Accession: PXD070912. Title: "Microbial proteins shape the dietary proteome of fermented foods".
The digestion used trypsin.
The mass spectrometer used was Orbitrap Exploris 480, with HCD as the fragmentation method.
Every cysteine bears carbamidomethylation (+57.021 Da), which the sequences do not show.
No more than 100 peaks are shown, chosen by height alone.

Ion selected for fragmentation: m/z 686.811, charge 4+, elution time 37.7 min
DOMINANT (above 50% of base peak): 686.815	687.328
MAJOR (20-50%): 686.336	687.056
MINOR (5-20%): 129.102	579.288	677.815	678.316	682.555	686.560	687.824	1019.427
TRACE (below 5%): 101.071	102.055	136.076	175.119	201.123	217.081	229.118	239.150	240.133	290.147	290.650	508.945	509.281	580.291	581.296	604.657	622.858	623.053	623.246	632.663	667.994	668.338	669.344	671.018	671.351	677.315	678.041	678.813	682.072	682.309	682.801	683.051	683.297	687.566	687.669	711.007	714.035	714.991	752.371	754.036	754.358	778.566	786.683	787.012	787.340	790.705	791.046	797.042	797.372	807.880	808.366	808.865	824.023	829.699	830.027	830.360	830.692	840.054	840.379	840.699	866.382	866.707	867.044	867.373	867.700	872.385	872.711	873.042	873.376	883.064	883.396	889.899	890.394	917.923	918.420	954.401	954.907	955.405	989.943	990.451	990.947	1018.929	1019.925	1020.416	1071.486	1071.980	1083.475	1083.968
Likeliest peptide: KQESEYGSGYGGRSEYEEKPSYGR with an M+1 precursor (90%)
PTMs: none; Formula: C117H171N33O44; Explained intensity: 48%
Peak assignments: 686.815: precursor++++ 13C, 686.560: precursor++++, 579.288: y5, 682.555: precursor-NH3++++ 13C, 1019.427: b18++ 13C, 1018.929: b18++, 682.801: precursor-NH3++++ 13C2, 682.309: precursor-NH3++++, 580.291: y5 13C, 290.147: y5++, 1019.925: b18++ 13C2, 954.401: b17++, 954.907: b17++ 13C, 136.076: immonium Y, 240.133: b2-NH3, 102.055: immonium E, 829.699: y22+++, 830.027: y22+++ 13C, 683.051: precursor-NH3++++ 13C3, 808.366: b15++, 990.451: y18++ 13C, 989.943: y18++, 830.360: y22+++ 13C2, 872.385: y23+++, 955.405: b17++ 13C2, 682.072: precursor-H2O++++, 787.012: y21+++ 13C, 1071.980: y19++ 13C, 889.899: b16++, 807.880: y14++, 990.947: y18++ 13C2, 786.683: y21+++, 918.420: y16++ 13C, 890.394: b16++ 13C, 175.119: y1, 917.923: y16++, 808.865: b15++ 13C, 830.692: y22+++ 13C3, 787.340: y21+++ 13C2, 290.650: y5++ 13C, 239.150: b2-H2O, 101.071: immonium Q, 581.296: y5 13C2, 1071.486: y19++